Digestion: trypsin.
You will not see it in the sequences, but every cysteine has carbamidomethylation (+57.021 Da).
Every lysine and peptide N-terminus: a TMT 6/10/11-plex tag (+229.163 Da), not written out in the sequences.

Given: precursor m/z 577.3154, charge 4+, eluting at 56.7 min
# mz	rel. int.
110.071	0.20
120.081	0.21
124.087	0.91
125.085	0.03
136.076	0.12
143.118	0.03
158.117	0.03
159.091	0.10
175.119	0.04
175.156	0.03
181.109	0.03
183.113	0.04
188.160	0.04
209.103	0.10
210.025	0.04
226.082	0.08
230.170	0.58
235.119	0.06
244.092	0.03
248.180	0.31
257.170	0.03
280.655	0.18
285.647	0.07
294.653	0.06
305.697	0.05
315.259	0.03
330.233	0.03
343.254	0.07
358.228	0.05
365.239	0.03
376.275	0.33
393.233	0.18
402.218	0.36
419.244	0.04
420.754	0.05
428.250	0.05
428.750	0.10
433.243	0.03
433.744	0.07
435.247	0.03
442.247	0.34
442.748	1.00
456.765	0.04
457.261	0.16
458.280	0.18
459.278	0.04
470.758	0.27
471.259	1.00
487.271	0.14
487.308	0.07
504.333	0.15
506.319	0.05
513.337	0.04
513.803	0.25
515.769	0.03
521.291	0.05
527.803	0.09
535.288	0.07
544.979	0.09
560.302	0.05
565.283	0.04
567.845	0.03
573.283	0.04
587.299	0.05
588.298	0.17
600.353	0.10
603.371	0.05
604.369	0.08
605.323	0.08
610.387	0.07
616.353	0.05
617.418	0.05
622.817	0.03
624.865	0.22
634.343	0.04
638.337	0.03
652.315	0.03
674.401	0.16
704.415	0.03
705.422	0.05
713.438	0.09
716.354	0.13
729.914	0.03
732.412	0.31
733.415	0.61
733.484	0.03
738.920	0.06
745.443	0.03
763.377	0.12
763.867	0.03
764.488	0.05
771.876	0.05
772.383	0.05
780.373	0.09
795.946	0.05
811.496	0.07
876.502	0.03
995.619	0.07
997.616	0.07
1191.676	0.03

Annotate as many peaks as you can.
y1: 376.275
y2: 504.333
y3: 617.418
y4: 764.488
y7(2+): 567.845
y8(2+): 624.865
y9(2+): 674.401
y10(2+): 738.920
y11(2+): 795.946
b2: 402.218
b3: 588.298
b4: 716.354
b11(2+): 771.876
y2-NH3: 487.308
y8-NH3(2+): 616.353
y10-H2O(2+): 729.914
a3: 560.302
immonium F: 120.081
immonium W: 159.091
whole tag: 230.170
b11(2+) isotope: 772.383

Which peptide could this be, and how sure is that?
GDWQNEVNVRDFIQK (prob. 0.99)

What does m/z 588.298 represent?
It is b3 at m/z 588.298: the first 3 residues (GDW), charge 1+.

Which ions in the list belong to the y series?
y1, y2, y3, y4, y7, y8, y9, y10 and y11.

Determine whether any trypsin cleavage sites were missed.
The missed-cleavage count is 1, with no cut after R10.